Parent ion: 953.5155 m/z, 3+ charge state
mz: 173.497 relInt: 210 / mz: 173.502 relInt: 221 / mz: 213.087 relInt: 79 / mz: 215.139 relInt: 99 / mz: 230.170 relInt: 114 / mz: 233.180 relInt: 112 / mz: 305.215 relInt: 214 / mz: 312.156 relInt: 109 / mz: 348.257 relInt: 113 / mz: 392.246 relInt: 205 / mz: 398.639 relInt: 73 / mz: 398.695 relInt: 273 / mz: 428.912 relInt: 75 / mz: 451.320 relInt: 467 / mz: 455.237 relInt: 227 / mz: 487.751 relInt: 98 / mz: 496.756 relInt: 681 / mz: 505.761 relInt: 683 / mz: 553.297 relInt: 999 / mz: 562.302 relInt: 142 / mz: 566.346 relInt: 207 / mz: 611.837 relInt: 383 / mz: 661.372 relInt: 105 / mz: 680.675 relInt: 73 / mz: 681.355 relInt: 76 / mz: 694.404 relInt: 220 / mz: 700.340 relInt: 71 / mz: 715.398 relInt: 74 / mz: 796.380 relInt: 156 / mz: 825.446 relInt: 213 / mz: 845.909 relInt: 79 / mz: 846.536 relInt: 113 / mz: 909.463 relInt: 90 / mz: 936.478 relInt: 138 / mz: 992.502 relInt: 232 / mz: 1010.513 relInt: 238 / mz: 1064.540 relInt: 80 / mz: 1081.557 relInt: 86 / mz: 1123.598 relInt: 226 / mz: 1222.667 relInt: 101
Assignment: [TMTpro]-TM[Oxidation]QDITLVVETLLQQMQDK[TMTpro] (confidence 90%)
Intensity explained: 47%
Neutral mass: 2857.525 Da
Stretches of unproven order: T1-M2, V9-L13
Peak labels:
215.139 internal-IT
305.215 intact tag
451.320 y1
553.297 b2
566.346 y2
681.355 b3
694.404 y3
796.380 b4
825.446 y4
909.463 b5
936.478 y5-NH3
992.502 b6-H2O
1010.513 b6
1064.540 y6-NH3
1081.557 y6
1123.598 b7
1222.667 b8

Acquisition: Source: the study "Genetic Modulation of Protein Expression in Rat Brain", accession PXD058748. The sample originates from Rattus norvegicus. Recorded for this sample: material: whole brain. Proteins were digested with trypsin. Instrument: Orbitrap Fusion (fragmentation by HCD).